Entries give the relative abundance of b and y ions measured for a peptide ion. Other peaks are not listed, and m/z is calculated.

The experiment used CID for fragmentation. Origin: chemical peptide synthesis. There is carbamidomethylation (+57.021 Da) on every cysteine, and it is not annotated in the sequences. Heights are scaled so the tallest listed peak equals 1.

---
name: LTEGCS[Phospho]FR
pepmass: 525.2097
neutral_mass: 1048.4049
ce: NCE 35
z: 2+
mzs: [175.119, 215.139, 322.187, 325.112, 344.182, 353.623, 401.203, 418.144, 468.668, 489.186, 561.234, 649.216, 706.238, 728.232, 835.280, 875.300, 936.328]
intensities: [0.26, 0.65, 0.54, 0.13, 0.07, 0.07, 0.31, 0.56, 0.84, 0.46, 0.13, 0.28, 1.00, 0.03, 0.88, 0.09, 0.20]
ion: ["y1+", "b2+", "y2+", "y4++", "b3+", "y5++", "b4+", "y6++", "y7++", "y3+", "b5+", "y4+", "y5+", "b6+", "y6+", "b7+", "y7+"]

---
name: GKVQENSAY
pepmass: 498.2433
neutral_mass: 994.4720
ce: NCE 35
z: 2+
mzs: [182.081, 186.124, 253.118, 285.192, 340.150, 372.188, 407.706, 413.251, 454.193, 469.733, 542.293, 583.236, 656.336, 711.294, 743.368, 810.363, 814.405]
intensities: [0.64, 0.07, 0.11, 0.04, 0.08, 0.02, 0.21, 0.21, 0.12, 0.04, 0.22, 0.13, 0.06, 0.03, 0.07, 0.03, 1.00]
ion: ["y1+", "b2+", "y2+", "b3+", "y3+", "b7++", "b8++", "b4+", "y4+", "y8++", "b5+", "y5+", "b6+", "y6+", "b7+", "y7+", "b8+"]

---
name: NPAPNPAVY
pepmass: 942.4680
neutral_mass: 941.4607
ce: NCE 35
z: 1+
mzs: [281.150, 283.140, 352.187, 380.193, 449.239, 494.236, 563.282, 660.335, 662.326, 731.372, 761.394, 828.425]
intensities: [0.01, 0.03, 0.01, 0.12, 0.28, 0.15, 0.02, 1.00, 0.14, 0.42, 0.74, 0.35]
ion: ["y2+", "b3+", "y3+", "b4+", "y4+", "b5+", "y5+", "y6+", "b7+", "y7+", "b8+", "y8+"]

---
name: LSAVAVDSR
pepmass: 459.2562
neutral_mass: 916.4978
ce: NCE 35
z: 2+
mzs: [201.123, 262.151, 272.160, 359.198, 371.229, 377.178, 402.714, 442.266, 476.246, 541.334, 547.283, 646.352, 656.361, 717.389, 743.393, 804.421]
intensities: [0.14, 0.20, 0.09, 0.04, 0.32, 0.27, 0.01, 0.27, 0.42, 0.12, 1.00, 0.25, 0.08, 0.42, 0.02, 0.07]
ion: ["b2+", "y2+", "b3+", "y7++", "b4+", "y3+", "y8++", "b5+", "y4+", "b6+", "y5+", "y6+", "b7+", "y7+", "b8+", "y8+"]

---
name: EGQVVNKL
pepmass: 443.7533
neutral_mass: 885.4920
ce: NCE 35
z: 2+
mzs: [132.102, 187.071, 260.197, 286.692, 315.130, 350.721, 374.240, 378.206, 379.232, 414.198, 473.308, 513.267, 572.377, 627.310, 700.435, 755.405, 757.457]
intensities: [0.08, 0.01, 0.19, 0.01, 0.10, 0.05, 1.00, 0.18, 0.05, 0.11, 0.96, 0.10, 0.23, 0.04, 0.02, 0.12, 0.01]
ion: ["y1+", "b2+", "y2+", "y5++", "b3+", "y6++", "y3+", "b7++", "y7++", "b4+", "y4+", "b5+", "y5+", "b6+", "y6+", "b7+", "y7+"]

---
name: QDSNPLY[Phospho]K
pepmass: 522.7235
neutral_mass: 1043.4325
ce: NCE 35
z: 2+
mzs: [244.093, 300.643, 331.125, 357.665, 390.142, 401.181, 445.168, 458.694, 503.227, 600.279, 655.305, 714.322, 801.354, 898.334, 916.381]
intensities: [0.06, 0.02, 0.02, 0.06, 0.32, 0.10, 0.04, 0.03, 0.06, 1.00, 0.02, 0.13, 0.16, 0.03, 0.02]
ion: ["b2+", "y4++", "b3+", "y5++", "y2+", "y6++", "b4+", "y7++", "y3+", "y4+", "b6+", "y5+", "y6+", "b7+", "y7+"]

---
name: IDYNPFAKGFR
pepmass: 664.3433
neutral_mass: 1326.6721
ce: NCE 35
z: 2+
mzs: [229.118, 322.187, 379.209, 392.182, 468.756, 550.288, 578.341, 603.277, 607.801, 936.505, 949.478, 1006.499, 1099.568, 1153.568, 1214.595]
intensities: [0.03, 0.03, 0.17, 0.08, 0.68, 1.00, 0.02, 0.02, 0.14, 0.59, 0.09, 0.01, 0.05, 0.03, 0.01]
ion: ["b2+", "y2+", "y3+", "b3+", "y8++", "y9++", "y5+", "b5+", "y10++", "y8+", "b8+", "b9+", "y9+", "b10+", "y10+"]